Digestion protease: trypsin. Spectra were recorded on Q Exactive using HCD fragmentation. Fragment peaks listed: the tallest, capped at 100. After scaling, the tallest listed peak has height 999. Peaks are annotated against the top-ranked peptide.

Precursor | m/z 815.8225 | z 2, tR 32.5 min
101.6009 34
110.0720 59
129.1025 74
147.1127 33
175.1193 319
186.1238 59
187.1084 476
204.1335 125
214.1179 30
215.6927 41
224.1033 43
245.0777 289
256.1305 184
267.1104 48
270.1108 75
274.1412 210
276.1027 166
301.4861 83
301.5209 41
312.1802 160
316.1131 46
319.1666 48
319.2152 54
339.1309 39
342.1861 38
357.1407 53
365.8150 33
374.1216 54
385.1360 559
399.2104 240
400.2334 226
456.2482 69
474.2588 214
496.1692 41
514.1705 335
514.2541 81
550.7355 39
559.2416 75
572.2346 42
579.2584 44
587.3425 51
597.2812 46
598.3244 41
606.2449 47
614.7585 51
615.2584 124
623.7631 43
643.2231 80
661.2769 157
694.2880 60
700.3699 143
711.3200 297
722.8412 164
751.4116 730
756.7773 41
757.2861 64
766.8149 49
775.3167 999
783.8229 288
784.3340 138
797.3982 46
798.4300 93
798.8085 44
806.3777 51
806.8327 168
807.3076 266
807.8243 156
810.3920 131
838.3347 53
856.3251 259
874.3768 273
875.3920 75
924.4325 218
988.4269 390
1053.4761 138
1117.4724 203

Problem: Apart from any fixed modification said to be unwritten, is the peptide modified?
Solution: Yes, this peptide has cyclisation to pyroglutamate on the N-terminus and oxidation on M10.

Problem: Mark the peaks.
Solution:
110.07,immonium H
175.12,y1
186.12,int(NV-28)
214.12,int(NV)
245.08,int(DE)
270.11,b3
312.18,y2
316.11,int(ADE)
357.14,a4
374.12,int(DEE)
385.14,b4
399.21,y3
496.17,b5-18
514.17,b5
550.74,y9-17^2
559.24,y9^2
614.76,y10-18^2
615.26,y10-17^2
623.76,y10^2
643.22,b6
661.28,y5
711.32,y6-64
775.32,y6
783.82,precursor-64^2
806.83,precursor-18^2
807.31,precursor-17^2
810.39,y7-64
838.33,b8-18
856.33,b8
874.38,y7
924.43,y8-64
988.43,y8
1053.48,y9-64
1117.47,y9

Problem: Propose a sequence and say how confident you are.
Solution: {"(-17.03)-QSADEENVNM(+15.99)DSHR": 0.99}

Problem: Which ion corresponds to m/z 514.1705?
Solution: m/z: 514.1705 | Ion: b5 | Description: the first 5 residues (QSADE), charge 1+